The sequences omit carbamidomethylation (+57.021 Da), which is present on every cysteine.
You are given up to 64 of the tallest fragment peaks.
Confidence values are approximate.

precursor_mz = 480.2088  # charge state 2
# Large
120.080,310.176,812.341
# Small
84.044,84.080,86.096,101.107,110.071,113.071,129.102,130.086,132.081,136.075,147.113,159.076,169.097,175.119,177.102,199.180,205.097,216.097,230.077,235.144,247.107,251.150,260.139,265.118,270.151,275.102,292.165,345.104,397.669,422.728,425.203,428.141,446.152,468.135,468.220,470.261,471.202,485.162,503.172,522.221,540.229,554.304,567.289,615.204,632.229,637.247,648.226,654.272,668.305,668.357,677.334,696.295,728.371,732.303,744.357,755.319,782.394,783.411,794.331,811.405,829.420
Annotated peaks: 147.113 -> y1 +K, 310.176 -> y2 +Y, 425.203 -> y3 +D, 540.229 -> y4 +D, 654.272 -> y5 +N, 755.319 -> y6 +T, 812.341 -> y7 +G, 205.097 -> b2 +FG, 129.102 -> y1-18, 130.086 -> y1-17, 292.165 -> y2-18, 522.221 -> y4-18, 637.247 -> y5-17, 794.331 -> y7-18, 397.669 -> y7-18^2, 632.229 -> b6-18, 177.102 -> a2, 471.202 -> precursor-18^2, 159.076 -> int(GT), 216.097 -> int(TN), 230.077 -> int(ND), 345.104 -> int(NDD), 446.152 -> int(TNDD), 84.080 -> imm. K-17, 101.107 -> imm. K, 120.080 -> imm. F, 136.075 -> imm. Y
Putative peptide: FGTNDDYK
Estimated confidence: secure
Precursor mass error: -0.2 ppm
Explained intensity: 79%
Measured neutral mass: 958.403 Da

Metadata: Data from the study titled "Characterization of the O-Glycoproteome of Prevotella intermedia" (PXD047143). The sample was taken from Prevotella intermedia ATCC 25611 = DSM 20706. Sample conditions: strain: ATCC 25611. Proteins were digested with trypsin. The instrument in this experiment was Orbitrap Fusion Lumos.